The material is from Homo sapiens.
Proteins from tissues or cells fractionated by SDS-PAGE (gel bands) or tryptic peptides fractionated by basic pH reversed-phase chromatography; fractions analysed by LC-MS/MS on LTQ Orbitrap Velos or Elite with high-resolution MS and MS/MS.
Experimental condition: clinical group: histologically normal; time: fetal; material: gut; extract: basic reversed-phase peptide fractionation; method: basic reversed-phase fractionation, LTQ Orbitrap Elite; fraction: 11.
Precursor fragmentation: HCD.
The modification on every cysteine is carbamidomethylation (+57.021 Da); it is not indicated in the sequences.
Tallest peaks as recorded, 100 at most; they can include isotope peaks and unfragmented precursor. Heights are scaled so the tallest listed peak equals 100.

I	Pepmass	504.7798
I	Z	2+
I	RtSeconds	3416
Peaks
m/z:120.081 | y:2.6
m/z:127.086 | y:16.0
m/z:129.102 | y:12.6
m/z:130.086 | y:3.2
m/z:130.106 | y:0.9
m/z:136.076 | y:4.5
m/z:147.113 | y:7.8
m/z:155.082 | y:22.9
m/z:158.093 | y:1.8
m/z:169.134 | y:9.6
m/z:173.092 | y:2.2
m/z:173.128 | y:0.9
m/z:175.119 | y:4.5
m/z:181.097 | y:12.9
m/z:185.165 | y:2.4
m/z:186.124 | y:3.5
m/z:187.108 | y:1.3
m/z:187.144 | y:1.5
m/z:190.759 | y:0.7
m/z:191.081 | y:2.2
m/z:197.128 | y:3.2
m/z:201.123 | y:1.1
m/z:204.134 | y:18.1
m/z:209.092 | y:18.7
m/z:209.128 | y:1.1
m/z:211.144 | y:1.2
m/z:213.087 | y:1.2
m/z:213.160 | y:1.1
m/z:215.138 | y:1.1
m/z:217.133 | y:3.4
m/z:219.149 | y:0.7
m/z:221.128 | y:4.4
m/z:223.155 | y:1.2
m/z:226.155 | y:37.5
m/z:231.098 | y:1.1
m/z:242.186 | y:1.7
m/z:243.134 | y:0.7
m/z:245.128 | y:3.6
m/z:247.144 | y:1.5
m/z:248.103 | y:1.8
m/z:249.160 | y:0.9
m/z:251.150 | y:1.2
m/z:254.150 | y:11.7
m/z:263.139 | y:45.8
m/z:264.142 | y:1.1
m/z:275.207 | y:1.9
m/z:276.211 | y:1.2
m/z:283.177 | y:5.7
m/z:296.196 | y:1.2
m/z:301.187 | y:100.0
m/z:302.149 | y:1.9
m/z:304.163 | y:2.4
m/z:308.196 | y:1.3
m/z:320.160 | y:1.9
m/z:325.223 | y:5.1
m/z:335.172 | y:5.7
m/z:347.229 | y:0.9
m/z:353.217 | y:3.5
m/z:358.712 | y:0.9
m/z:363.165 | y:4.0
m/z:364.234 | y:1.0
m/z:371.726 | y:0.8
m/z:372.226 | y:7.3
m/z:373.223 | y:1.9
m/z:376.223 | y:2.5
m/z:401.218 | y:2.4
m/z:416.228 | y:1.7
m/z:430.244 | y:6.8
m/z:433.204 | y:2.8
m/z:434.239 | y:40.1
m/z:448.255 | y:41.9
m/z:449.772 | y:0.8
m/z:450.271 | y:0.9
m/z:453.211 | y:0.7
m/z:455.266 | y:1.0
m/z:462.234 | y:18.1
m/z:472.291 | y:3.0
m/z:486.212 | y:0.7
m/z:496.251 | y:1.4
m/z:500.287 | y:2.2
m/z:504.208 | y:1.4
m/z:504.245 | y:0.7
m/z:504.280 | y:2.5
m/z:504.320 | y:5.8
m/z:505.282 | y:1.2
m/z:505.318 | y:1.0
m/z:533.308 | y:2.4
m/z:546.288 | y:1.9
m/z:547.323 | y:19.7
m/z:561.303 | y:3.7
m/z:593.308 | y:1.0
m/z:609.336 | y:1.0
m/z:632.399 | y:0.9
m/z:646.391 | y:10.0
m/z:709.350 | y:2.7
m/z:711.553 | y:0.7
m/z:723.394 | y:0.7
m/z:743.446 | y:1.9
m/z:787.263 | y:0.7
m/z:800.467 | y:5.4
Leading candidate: (pyro)-QPGPVVFPGK
ID confidence: 99%
Lower-ranked matches: none
Modifications: cyclisation to pyroglutamate on the N-terminus
Calculated mass: 1007.5440 Da
Bonds covered: 8 of 9
Precursor neutral mass: 1007.545 Da
Residues the ladder does not order: Q1-P2
What each peak is: 301.187 [y3]; 448.255 [y4]; 434.239 [a5]; 155.082 [internal PG]; 547.323 [y5]; 209.092 [b2]; 462.234 [b5]; 204.134 [y2]; 127.086 [internal PG-CO]; 181.097 [a2]; 129.102 [y1-H2O]; 254.150 [internal GPV]; 646.391 [y6]; 169.134 [internal PV-CO]; 147.113 [y1]; 372.226 [y7 2+]; 430.244 [y4-H2O]; 335.172 [a4]; 283.177 [y3-H2O]; 800.467 [y8]; 363.165 [b4]; 561.303 [b6]; 245.128 [internal FP]; 186.124 [y2-H2O]; 353.217 [internal GPVV]; 217.133 [internal FP-CO]; 130.086 [y1-NH3]; 197.128 [internal PV]; 120.081 [imm F]; 401.218 [internal VFPG]; 533.308 [a6]; 191.081 [b2-H2O]; 302.149 [internal FPG]; 743.446 [y7]; 248.103 [b3-H2O]; 247.144 [internal VF]; 187.108 [y2-NH3]; 296.196 [internal PVV]; 450.271 [internal PGPVV]; 130.106 [y1-H2O isotope]; 219.149 [internal VF-CO]